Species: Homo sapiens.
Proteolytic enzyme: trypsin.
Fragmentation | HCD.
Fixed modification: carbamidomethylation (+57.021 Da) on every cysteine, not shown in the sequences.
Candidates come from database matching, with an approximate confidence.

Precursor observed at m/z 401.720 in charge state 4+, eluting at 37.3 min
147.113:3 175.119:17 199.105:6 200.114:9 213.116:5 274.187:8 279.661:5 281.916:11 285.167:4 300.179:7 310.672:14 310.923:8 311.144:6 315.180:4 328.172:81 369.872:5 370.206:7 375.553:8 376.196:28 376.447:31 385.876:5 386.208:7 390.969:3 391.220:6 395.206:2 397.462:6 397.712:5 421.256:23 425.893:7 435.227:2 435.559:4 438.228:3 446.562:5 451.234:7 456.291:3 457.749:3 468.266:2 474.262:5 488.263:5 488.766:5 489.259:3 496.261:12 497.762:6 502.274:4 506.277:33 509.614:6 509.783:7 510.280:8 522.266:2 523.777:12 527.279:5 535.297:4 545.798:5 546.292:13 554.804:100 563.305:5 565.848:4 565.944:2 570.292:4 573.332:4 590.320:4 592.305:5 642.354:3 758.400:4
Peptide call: [Carbamyl]-RQPAPPREAHFVR [99%]
Calculated mass: 1602.8491 Da; Intensity explained: 63%; Backbone bonds with an ion: 12 of 12; Species: Homo sapiens; Order not fixed by the main ion series: none
Interpreted peaks:
y1: 175.119
b1: 200.114
b3 2+: 213.116
y2: 274.187
y4 2+: 279.661
a2: 300.179
b2-NH3: 311.144
y5 2+: 315.180
b2: 328.172
y9 3+: 370.206
b10 3+: 395.206
p-NH3 4+: 397.462
p-NH3 4+ isotope: 397.712
y3: 421.256
y7 2+: 457.749
a4: 468.266
b8 2+: 488.263
b8 2+ isotope: 488.766
b4: 496.261
y8-NH3 2+: 497.762
y8 2+: 506.277
b9 2+: 523.777
y9-H2O 2+: 545.798
y9-NH3 2+: 546.292
y9 2+: 554.804
y10 2+: 590.320
b10 2+: 592.305
y6: 758.400